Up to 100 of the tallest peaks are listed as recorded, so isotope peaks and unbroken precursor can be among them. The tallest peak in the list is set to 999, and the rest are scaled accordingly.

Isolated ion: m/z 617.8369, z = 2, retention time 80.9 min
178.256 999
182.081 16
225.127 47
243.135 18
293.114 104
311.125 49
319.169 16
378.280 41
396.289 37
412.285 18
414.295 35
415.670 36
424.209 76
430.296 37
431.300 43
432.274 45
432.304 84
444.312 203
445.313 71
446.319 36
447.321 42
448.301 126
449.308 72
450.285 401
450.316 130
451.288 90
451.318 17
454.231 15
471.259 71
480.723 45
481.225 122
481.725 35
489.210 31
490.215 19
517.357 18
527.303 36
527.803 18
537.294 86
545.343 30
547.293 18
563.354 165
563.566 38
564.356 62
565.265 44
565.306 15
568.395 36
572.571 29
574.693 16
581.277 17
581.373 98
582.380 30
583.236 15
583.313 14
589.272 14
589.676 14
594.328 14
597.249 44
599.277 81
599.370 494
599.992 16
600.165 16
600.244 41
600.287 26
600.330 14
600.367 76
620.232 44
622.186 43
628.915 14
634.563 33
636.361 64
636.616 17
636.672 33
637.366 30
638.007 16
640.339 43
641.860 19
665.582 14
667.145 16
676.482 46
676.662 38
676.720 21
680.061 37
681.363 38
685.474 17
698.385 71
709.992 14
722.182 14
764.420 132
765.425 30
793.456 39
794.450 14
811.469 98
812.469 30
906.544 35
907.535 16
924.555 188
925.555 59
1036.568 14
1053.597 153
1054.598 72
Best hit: SIGNVQVLLEY [confident, 99%]
Modifications: none | Chemical formula: C56H91N13O18 | Mass error: -1.0 ppm | Intensity explained: 23% | Bond coverage: 6 of 10 | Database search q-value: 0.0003 | Order not fixed by the main ion series: S1-V5
Assigned peaks:
182.081  y1
293.114  y2-H2O
311.125  y2
424.209  y3
454.231  b5-NH3
471.259  b5
537.294  y4
636.361  y5
637.366  y5 13C
681.363  b7-NH3
698.385  b7
764.420  y6
765.425  y6 13C
793.456  b8-H2O
794.450  b8-NH3
811.469  b8
812.469  b8 13C
906.544  b9-H2O
907.535  b9-NH3
924.555  b9
925.555  b9 13C
1036.568  b10-NH3
1053.597  b10
1054.598  b10 13C

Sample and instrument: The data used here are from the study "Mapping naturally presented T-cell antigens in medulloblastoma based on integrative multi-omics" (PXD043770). Material from Homo sapiens was analysed. The peptides under study were measured in the absence of a protease digestion step. Which instrument and fragmentation? Orbitrap Fusion Lumos and CID.